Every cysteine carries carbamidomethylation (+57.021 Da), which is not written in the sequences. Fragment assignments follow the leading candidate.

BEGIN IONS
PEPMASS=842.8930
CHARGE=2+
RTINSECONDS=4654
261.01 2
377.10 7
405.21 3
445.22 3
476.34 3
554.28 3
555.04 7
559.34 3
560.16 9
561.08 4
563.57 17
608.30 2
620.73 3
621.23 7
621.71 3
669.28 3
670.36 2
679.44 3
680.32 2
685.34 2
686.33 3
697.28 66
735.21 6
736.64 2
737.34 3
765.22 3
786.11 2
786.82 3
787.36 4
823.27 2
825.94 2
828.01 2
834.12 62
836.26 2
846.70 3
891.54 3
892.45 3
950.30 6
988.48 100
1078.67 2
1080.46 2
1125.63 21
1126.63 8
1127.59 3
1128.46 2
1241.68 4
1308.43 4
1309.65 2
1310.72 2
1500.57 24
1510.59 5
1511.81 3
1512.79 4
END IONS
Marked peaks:
988.48 y9
697.28 b6
1500.57 y13
1125.63 y10
563.57 y10^2
560.16 b5
1126.63 y10+i
377.10 y3
950.30 b9
735.21 y6
1510.59 b14
561.08 b5+i
1308.43 b12
669.28 a6
891.54 y8
476.34 y4
620.73 y11^2
445.22 b4
685.34 y12^2
823.27 a8
Hits:
- IAMEDHPGVQMVMAR (0.99)
Formula: C70H117N21O21S3 | Matched intensity: 66% | Backbone bonds with an ion: 10 of 14 | From protein: sulfate adenylyltransferase (sat2, K0NRF4) | Location: 151-165 | Stretches of unproven order: I1-A2, G8-V9, Q10-M11, M13-A14

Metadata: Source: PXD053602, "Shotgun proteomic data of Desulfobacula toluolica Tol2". Sample species: Desulfobacula toluolica Tol2. Sample conditions: strain: Tol2; material: cells. Cleavage enzyme: trypsin. Acquisition was done on Bruker Daltonics amaZon series. Expect fragment mass errors of up to 0.5 m/z.